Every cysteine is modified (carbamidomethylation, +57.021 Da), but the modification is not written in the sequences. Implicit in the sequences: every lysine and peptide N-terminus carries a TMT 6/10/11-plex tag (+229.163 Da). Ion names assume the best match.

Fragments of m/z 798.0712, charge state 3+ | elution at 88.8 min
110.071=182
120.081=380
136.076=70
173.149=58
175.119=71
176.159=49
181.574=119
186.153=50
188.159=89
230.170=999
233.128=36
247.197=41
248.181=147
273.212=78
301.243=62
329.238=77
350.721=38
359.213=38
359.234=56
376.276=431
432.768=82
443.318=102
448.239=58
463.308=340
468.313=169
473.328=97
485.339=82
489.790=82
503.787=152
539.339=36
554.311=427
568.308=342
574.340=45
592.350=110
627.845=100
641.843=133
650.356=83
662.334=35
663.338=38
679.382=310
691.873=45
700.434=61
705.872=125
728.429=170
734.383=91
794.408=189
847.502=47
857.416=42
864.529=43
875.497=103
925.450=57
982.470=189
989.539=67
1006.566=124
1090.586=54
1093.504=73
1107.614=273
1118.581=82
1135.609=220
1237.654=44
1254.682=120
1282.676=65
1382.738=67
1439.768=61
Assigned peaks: y1 at 376.276, y2 at 463.308, y3 at 592.350, y4 at 679.382, y5 at 794.408, y6 at 925.450, y7 at 982.470, b1 at 329.238, b2 at 485.339, b6 at 1006.566, b6 2+ at 503.787, b7 at 1135.609, b7 2+ at 568.308, b8 at 1282.676, b8 2+ at 641.843, b9 2+ at 705.872, b10 2+ at 734.383, b12 2+ at 857.416, y3-H2O at 574.340, y8-NH3 at 1093.504, b2-NH3 at 468.313, b4-NH3 at 728.429, b5-NH3 at 875.497, b6-NH3 at 989.539, b7-NH3 at 1118.581, a1 at 301.243, a7 at 1107.614, a8 at 1254.682, Imm-F at 120.081, Imm-Y at 136.076, whole tag at 230.170
Leading candidate: VRPYFNEFQGMDSESK (prob. 0.99)
Modifications: only the fixed ones
Formula: C101[13C]8H164N24[15N]2O32S
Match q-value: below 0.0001
Taxon: Mus musculus

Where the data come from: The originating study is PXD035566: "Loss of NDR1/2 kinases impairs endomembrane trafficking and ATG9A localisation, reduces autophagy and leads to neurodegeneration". Sample origin: Mus musculus. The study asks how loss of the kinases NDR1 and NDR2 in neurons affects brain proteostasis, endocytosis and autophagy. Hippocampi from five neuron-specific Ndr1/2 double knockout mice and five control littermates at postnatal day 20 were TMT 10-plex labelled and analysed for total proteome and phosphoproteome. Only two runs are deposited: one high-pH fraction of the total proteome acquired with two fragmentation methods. Experimental condition: strain: C57BL/6J background; material: hippocampus; time: postnatal day 20; extract: total proteome (phospho-enrichment flow-through), high-pH reversed-phase fraction; tmt mix: 5 control and 5 Ndr1/2 double knockout hippocampi; fraction: high-pH fraction 4. Enzyme used for proteolysis: trypsin. Setup: Orbitrap Eclipse, HCD.